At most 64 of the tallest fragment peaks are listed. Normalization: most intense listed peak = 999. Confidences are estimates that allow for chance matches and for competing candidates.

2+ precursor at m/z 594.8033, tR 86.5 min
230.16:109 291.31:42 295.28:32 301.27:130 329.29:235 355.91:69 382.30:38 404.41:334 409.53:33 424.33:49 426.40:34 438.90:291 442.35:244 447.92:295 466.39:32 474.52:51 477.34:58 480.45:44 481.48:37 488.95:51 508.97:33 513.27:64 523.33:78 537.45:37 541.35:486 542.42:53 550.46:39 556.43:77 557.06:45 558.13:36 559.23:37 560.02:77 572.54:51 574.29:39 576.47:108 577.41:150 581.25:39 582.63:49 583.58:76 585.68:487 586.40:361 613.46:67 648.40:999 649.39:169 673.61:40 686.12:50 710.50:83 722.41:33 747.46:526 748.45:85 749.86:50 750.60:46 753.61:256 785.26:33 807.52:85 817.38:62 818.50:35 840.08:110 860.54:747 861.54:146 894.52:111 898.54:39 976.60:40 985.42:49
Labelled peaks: {"291.31": "y3 +SGK", "477.34": "y4 +W", "648.40": "y6 +GN", "747.46": "y7 +V", "860.54": "y8 +L", "537.45": "y11^2 +GGV", "230.16": "b3 +DGG", "329.29": "b4 +V", "442.35": "b5 +L", "541.35": "b6 +V", "898.54": "b9 +GNW", "574.29": "y5-17", "424.33": "b5-18", "523.33": "b6-18", "301.27": "a4", "585.68": "prec-18^2", "542.42": "b6 13C", "649.39": "y6 13C", "748.45": "y7 13C", "861.54": "y8 13C"}
First choice: DGGVLVGNWSGK
Confidence in the match: secure
Also possible: -
Modified residues: none | Error: -1.2 ppm | Matched intensity: 56% | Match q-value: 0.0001 | Residues whose order the peaks leave open: G7-N8, S10-K12

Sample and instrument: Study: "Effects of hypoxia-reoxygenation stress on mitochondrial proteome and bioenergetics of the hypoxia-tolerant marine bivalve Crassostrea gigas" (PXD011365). The specimen is from Magallana gigas. Experimental condition: material: gill mitochondria; extract: phosphoprotein-enriched mitochondrial proteins. Proteolytic enzyme: trypsin. These are CID spectra. Fragment m/z values are accurate only to about 0.5.